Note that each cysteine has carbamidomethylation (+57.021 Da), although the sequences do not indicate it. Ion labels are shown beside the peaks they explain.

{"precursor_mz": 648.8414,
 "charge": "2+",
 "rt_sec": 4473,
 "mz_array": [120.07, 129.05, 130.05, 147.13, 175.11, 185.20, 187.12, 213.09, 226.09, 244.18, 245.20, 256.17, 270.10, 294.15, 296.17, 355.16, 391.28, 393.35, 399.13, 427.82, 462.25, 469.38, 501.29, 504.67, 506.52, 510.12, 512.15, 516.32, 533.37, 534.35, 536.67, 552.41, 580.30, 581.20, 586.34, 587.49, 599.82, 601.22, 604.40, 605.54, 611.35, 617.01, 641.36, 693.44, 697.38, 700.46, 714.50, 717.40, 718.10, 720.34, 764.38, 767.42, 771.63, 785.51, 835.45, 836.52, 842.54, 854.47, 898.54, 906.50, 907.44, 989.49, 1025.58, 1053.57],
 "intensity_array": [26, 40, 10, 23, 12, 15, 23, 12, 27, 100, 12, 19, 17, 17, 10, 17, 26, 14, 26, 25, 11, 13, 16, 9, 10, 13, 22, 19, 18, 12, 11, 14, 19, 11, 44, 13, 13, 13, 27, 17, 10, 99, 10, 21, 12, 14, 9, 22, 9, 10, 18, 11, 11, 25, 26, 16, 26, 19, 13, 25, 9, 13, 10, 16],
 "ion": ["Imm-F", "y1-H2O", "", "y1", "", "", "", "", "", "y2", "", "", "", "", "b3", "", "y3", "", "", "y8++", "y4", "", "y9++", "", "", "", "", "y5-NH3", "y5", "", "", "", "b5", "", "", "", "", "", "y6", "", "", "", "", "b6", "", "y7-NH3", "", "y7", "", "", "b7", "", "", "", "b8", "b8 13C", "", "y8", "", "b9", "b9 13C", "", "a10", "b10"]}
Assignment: (pyro)-QLAM(ox)HIAAAFPK
How sure: 99%
Other contenders: none close
Mods: cyclisation to pyroglutamate on the N-terminus and oxidation on M4
Calculated monoisotopic mass: 1295.6696 Da
Explained intensity: 45%
Bond coverage: 9 of 11
Source protein: Elongation factor Ts (tsf, A0ABU5LW71)
Protein positions: 187-198
Measured neutral mass: 1295.668 Da

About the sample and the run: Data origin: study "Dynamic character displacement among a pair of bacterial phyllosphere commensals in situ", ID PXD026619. Organisms in this study: Rhizobium sp. Leaf68 and Sphingomonas sp. Leaf257. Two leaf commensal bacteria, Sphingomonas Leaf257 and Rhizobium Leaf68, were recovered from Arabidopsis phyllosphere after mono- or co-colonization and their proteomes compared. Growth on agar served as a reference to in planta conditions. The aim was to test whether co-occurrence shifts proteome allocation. The protein sample was treated with trypsin for digestion. These are HCD spectra acquired on Orbitrap Fusion. Fragment m/z values are accurate only to about 0.5.